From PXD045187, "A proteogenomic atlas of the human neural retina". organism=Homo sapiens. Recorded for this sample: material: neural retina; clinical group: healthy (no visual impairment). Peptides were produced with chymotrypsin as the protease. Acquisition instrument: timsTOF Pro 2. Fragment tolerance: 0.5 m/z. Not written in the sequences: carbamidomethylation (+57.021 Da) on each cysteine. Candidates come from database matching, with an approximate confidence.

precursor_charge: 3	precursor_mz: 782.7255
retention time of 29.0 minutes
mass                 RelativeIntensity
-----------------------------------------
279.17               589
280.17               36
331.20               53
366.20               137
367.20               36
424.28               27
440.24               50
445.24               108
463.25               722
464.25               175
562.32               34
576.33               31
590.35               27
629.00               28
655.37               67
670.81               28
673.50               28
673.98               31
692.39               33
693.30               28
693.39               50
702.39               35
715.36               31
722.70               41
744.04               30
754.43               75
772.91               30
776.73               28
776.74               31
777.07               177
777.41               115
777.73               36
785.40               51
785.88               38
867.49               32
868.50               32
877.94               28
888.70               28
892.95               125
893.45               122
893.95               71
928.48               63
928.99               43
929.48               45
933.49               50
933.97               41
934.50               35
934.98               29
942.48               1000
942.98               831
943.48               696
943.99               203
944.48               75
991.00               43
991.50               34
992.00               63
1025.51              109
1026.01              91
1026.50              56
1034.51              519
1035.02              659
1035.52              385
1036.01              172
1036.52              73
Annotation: 279.17 [y2], 366.20 [y3], 463.25 [y4], 562.32 [y5], 1034.51 [y10], 331.20 [b3], 655.37 [b6], 754.43 [b7], 867.49 [b8], 692.39 [b13++], 892.95 [b17++], 942.48 [b18++], 991.00 [b19++], 1035.02 [b20++], 445.24 [y4-H2O], 1025.51 [b20-H2O++], 777.07 [precursor-H2O+++], 367.20 [y3 isotope], 464.25 [y4 isotope]
Match: SKDPNIVIAKMDATANDVPSPY
Estimated probability: 90%
Mods: none
Chemical formula: C102H164N26O35S
Calculated mass: 2345.1573 Da
Error: -1.1 ppm
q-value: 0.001
Protein match: Protein disulfide-isomerase A3 (PDIA3, P30101)
Location: 424-445
Taxon: Homo sapiens